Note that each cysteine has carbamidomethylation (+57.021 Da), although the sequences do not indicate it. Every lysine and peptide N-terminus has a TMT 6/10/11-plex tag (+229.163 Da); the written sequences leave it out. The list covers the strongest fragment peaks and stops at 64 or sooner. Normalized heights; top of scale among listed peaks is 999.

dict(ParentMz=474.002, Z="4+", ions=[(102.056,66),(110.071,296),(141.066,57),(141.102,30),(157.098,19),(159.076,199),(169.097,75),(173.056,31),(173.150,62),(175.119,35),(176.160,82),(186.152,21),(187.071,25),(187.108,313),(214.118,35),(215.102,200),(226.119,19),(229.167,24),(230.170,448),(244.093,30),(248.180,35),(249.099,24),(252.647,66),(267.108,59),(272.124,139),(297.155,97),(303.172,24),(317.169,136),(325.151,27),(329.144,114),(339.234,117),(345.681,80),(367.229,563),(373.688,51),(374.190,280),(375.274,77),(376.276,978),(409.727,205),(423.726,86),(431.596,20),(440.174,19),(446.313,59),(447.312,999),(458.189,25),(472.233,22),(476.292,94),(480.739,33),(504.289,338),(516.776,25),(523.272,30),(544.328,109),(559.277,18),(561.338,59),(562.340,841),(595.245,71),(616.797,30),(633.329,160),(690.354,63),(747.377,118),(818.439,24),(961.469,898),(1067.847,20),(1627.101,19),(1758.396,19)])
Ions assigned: 447.312 (y2+) | 376.276 (y1+) | 961.469 (b7+) | 562.340 (y3+) | 367.229 (b1+) | 230.170 (tag ion) | 504.289 (b2+) | 187.108 (int(VD-CO)) | 110.071 (imm. H) | 374.190 (b5++) | 215.102 (int(VD)) | 159.076 (int(EG-CO)) | 633.329 (b3+) | 272.124 (int(GVD)) | 317.169 (b3++) | 747.377 (b5+) | 339.234 (a1+) | 329.144 (int(GGVD)) | 544.328 (y3-H2O+) | 476.292 (a2+) | 423.726 (b6++) | 345.681 (b4++) | 252.647 (b2++) | 102.056 (imm. E) | 690.354 (b4+) | 267.108 (int(HE)) | 214.118 (int(GGV)) | 173.056 (int(GD)) | 244.093 (int(EGG)) | 616.797 (b10++) | 187.071 (int(EG)) | 249.099 (int(HE-H2O)) | 472.233 (b7-H2O++) | 157.098 (int(GV)) | 559.277 (b9++)
Proposed peptides: {"HHEGGVDVGDVDAK": "99%"}
Molecular formula: C75[13C]8H131N21[15N]2O27
Cleavages seen: 12 of 13
Species: Homo sapiens
Specificity: one end was not made by the enzyme

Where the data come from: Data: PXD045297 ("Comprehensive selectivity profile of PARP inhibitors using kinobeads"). The sample material stems from Homo sapiens. Sample details: material: lysate mix of HEK293, K-562, HepG2 cells and placenta; method: kinobeads pull-down, TMT labelled. For digestion, trypsin was used.